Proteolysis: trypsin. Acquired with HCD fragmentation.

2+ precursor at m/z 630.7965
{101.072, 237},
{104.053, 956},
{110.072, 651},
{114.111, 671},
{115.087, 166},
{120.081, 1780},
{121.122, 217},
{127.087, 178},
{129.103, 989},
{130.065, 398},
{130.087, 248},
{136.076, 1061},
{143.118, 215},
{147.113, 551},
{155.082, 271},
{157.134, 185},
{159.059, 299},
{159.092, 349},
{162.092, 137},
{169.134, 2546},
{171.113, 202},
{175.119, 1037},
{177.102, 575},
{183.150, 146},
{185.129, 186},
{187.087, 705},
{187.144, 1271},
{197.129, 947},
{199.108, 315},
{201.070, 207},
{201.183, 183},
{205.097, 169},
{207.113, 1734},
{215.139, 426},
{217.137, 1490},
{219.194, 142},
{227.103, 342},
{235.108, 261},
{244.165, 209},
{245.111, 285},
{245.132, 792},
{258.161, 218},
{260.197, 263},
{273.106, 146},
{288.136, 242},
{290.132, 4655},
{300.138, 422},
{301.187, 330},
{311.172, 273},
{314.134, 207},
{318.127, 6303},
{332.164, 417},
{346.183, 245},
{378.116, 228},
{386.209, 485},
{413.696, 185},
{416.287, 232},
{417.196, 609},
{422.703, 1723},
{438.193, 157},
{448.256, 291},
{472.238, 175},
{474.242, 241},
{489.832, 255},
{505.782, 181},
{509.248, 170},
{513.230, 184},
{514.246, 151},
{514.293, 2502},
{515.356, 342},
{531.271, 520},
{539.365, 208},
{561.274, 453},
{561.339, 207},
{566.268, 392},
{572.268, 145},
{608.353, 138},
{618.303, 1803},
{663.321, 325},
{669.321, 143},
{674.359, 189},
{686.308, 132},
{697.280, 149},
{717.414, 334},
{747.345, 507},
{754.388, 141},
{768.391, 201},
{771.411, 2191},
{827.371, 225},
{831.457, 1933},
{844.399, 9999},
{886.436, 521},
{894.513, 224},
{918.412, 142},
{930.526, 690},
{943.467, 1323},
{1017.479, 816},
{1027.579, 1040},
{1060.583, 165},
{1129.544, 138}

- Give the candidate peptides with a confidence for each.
  MWVPESPVC(cam)R 0.99

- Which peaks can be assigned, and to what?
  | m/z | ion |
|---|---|
| 175.119 | y1 |
| 531.271 | y4 |
| 618.303 | y5 |
| 747.345 | y6 |
| 844.399 | y7 |
| 422.703 | y7^2 |
| 943.467 | y8 |
| 472.238 | y8^2 |
| 1129.544 | y9 |
| 318.127 | b2 |
| 417.196 | b3 |
| 514.246 | b4 |
| 827.371 | b7 |
| 413.696 | y7-H2O^2 |
| 290.132 | a2 |
| 169.134 | internal-VP-CO |
| 197.129 | internal-VP |
| 199.108 | internal-PE-CO |
| 227.103 | internal-PE |
| 314.134 | internal-PES |
| 104.053 | imm(M) |
| 159.092 | imm(W) |

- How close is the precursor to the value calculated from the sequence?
  By calculation the m/z is 630.7968, which means an error of -0.5 ppm.

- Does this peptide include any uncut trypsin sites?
  Count: 0.

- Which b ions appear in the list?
  b2, b3, b4 and b7.

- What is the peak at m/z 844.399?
  m/z 844.399 is labelled y7, which refers to the last 7 residues (PESPVCR), charge 1+.